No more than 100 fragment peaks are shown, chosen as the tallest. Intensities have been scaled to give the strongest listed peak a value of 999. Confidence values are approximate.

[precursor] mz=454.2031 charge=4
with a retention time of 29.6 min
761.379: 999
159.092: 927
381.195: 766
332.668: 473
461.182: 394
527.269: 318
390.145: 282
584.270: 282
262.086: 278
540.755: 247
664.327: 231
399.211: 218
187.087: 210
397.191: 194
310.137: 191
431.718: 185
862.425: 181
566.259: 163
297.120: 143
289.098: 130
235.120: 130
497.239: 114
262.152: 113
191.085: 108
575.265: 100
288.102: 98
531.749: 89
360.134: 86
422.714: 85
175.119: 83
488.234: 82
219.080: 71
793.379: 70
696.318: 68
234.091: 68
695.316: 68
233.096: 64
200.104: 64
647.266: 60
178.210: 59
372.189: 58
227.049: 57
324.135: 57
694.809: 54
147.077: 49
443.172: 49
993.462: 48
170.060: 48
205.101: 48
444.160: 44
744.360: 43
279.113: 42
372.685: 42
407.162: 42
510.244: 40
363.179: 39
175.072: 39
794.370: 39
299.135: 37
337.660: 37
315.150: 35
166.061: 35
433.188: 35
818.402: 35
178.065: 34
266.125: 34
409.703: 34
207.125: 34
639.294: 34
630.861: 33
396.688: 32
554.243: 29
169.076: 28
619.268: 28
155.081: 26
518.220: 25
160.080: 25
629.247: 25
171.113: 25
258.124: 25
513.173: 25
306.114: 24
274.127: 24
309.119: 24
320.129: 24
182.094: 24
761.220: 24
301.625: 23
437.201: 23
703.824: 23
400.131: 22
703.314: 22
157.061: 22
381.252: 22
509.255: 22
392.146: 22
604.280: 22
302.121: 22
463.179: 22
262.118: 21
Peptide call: TC(+57.02)QAWSSMTPHQHSR, probability 99%
PTMs: carbamidomethylation on C2
Formula: C74H112N26O24S2
Mass error: +2.7 ppm
Intensity explained: 78%
What each peak is: 147.077 -> int SS-CO | 157.061 -> int SS-H2O | 159.092 -> immonium W | 175.072 -> int SS | 175.119 -> y1 | 191.085 -> int SM-CO | 200.104 -> int QA | 205.101 -> int MT-CO | 207.125 -> int PH-CO | 219.080 -> int SM | 233.096 -> int MT | 234.091 -> a2 | 235.120 -> int PH | 258.124 -> int AW | 262.086 -> b2 | 262.152 -> y2 | 266.125 -> int HQ | 288.102 -> int SSM-H2O | 289.098 -> int C(+57.02)Q | 306.114 -> int SSM | 320.129 -> int SMT | 332.668 -> y5++ | 360.134 -> int C(+57.02)QA | 363.179 -> int PHQ | 372.189 -> y6-H2O++ | 372.685 -> y6-NH3++ | 381.195 -> y6++ | 390.145 -> b3 | 399.211 -> y3 | 407.162 -> int SSMT | 422.714 -> y7-H2O++ | 431.718 -> y7++ | 433.188 -> a4 | 443.172 -> b4-H2O | 444.160 -> b4-NH3 | 461.182 -> b4 | 488.234 -> y8-H2O++ | 497.239 -> y8++ | 509.255 -> y4-H2O | 510.244 -> y4-NH3 | 518.220 -> b13+++ | 527.269 -> y4 | 531.749 -> y9-H2O++ | 540.755 -> y9++ | 575.265 -> y10-H2O++ | 584.270 -> y10++ | 619.268 -> a5 | 629.247 -> b5-H2O | 647.266 -> b5 | 664.327 -> y5 | 703.824 -> y12-H2O++ | 744.360 -> y6-NH3 | 761.379 -> y6 | 862.425 -> y7 | 993.462 -> y8

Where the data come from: Source species: Macaca mulatta. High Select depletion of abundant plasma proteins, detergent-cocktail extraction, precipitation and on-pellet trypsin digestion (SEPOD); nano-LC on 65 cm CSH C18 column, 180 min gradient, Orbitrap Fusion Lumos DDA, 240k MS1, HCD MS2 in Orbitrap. Recorded for this sample: material: depleted plasma; health: cortical injury of primary motor cortex; time: 14 days after injury (before second infusion). Digestion: trypsin. The instrument in this experiment was Orbitrap Fusion Lumos; ions were fragmented by HCD.